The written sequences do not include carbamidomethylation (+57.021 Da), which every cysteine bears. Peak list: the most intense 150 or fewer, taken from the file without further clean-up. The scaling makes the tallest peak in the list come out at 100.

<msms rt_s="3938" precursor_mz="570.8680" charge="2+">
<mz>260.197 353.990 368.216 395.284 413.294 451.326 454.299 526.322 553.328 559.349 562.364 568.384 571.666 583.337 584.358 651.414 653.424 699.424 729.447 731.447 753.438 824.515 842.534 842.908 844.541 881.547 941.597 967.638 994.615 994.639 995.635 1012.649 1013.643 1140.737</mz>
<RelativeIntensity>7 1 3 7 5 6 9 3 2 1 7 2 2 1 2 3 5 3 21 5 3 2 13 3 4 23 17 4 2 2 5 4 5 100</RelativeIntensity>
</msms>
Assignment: KAVLGLALDLK [almost certain, 99%]
Modifications: none; Chemical formula: C53H97N13O14; Calculated monoisotopic mass: 1139.7278 Da; Bonds covered: 8 of 10; Observed mass: 1139.721 Da; Order not fixed by the main ion series: G5-L6, L8-D9
Fragment ions: 260.20 y2, 559.35 y5, 562.36 precursor-NH3^2, 653.42 b7, 729.45 y7, 824.52 y8-H2O, 842.53 y8, 881.55 b9, 941.60 y9, 994.64 b10, 995.64 y10-NH3, 1012.65 y10, 1140.74 precursor

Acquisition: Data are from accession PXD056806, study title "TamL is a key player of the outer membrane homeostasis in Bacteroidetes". The sample was sourced from Flavobacterium johnsoniae. Protease: trypsin. The experiment used timsTOF Pro as its mass spectrometer.